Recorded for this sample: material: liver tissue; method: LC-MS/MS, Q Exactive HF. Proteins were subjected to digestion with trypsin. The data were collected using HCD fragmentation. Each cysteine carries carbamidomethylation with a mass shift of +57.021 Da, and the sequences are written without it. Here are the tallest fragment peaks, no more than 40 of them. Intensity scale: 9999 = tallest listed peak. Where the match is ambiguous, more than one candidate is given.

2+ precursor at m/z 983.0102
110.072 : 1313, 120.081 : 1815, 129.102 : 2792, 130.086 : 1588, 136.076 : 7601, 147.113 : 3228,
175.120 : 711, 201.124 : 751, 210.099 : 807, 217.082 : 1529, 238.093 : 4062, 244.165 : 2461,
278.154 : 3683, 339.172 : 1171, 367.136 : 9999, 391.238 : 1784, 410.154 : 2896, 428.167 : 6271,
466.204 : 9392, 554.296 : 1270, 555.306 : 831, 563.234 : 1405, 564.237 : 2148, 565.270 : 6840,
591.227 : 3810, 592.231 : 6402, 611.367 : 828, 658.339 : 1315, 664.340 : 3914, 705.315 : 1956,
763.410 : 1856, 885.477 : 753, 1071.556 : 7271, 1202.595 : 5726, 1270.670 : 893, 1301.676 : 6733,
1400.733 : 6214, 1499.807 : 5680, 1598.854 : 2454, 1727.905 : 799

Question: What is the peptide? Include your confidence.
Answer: [+43.0058]-GHEVVVVMPEVSWQLGR
Reliability: 90%
Close rivals: nothing close

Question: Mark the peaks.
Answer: imm(H) = 110.072, y1 = 175.120, a2 = 210.099, b2 = 238.093, b3 = 367.136, b4 = 466.204, b5 = 565.270, b6 = 664.340, b7 = 763.410, y9 = 1071.556, y10 = 1202.595, y11 = 1301.676, y12 = 1400.733, y13 = 1499.807, y14 = 1598.854, y15 = 1727.905